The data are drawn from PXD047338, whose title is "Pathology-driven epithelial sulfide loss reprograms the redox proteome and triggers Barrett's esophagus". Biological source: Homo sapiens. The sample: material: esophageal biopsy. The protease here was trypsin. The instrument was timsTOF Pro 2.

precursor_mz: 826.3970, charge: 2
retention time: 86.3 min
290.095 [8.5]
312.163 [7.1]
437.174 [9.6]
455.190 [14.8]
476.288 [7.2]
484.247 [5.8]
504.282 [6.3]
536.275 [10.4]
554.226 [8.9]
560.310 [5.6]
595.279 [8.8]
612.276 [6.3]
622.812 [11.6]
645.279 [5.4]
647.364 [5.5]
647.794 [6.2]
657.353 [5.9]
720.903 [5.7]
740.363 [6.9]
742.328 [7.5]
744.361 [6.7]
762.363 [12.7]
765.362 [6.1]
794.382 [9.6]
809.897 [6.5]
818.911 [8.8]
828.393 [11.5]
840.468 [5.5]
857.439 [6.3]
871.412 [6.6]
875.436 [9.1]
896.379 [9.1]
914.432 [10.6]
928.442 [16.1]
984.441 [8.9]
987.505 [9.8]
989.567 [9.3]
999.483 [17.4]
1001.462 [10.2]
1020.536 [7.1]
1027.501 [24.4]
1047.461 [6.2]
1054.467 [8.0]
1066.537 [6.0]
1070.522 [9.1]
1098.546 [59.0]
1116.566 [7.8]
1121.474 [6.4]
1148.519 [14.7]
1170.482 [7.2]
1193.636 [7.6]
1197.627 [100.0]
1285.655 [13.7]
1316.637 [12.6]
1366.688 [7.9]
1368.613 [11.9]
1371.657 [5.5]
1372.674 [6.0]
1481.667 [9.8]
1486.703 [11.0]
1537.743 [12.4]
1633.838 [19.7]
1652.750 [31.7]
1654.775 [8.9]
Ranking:
1) GILGYTEHQVVSSDF (0.99)
Mass error: -5.8 ppm; Bond coverage: 10 of 14; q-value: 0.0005; Precursor neutral mass: 1650.779 Da; Termini: one end was not made by the enzyme
Matched peaks:
* 290.10 = SSD internal
* 437.17 = y4-18
* 504.28 = b5
* 647.79 = y11-17^2
* 871.41 = b8
* 999.48 = b9
* 1047.46 = y9
* 1098.55 = b10
* 1148.52 = y10
* 1197.63 = b11
* 1368.61 = y12
* 1371.66 = b13
* 1481.67 = y13
* 1486.70 = b14